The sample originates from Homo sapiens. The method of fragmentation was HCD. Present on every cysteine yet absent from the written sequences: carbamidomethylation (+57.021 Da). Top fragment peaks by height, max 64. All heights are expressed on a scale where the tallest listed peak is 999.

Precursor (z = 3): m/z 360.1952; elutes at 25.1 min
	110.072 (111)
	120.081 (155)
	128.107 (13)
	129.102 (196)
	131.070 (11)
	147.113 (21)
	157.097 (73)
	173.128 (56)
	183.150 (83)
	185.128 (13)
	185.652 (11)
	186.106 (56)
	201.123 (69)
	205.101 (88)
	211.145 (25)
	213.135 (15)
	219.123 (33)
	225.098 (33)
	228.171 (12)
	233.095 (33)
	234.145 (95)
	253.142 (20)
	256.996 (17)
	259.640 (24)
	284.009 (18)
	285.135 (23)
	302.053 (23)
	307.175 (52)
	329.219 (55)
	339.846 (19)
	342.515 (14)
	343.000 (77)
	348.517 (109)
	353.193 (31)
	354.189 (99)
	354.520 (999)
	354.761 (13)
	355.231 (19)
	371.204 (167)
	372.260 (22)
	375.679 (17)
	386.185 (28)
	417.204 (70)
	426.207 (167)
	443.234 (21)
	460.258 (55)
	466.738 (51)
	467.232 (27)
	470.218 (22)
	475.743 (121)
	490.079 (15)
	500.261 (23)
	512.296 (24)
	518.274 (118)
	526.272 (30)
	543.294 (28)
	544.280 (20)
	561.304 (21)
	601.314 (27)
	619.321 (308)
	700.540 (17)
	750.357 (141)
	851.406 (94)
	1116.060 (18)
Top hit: KVTMTFHSK
Confidence: 0.99
Could also be: none
Modified residues: none
Formula: C48H79N13O13S
Share of listed intensity explained: 82%
Bonds covered: 8 of 8
Species: Homo sapiens
Measured neutral mass: 1077.564 Da
Order not fixed by the main ion series: none
Fragment matches:
mz,ion
110.072,H immonium
120.081,F immonium
129.102,y1-H2O+
147.113,y1+
173.128,int(VT-CO)
186.106,y3++
201.123,int(VT)
205.101,int(TM-CO)
211.145,b2-NH3+
225.098,int(HS)
228.171,b2+
233.095,int(TM)
234.145,y2+
259.640,y4++
285.135,int(FH)
329.219,b3+
353.193,y3-H2O+
354.189,precursor-H2O+++
354.520,precursor-NH3+++
371.204,y3+
375.679,y6++
386.185,int(TFH)
417.204,y7-H2O++
426.207,y7++
443.234,b4-NH3+
460.258,b4+
466.738,b8++
467.232,y8-NH3++
475.743,y8++
500.261,y4-H2O+
518.274,y4+
543.294,b5-H2O+
544.280,b5-NH3+
561.304,b5+
601.314,y5-H2O+
619.321,y5+
750.357,y6+
851.406,y7+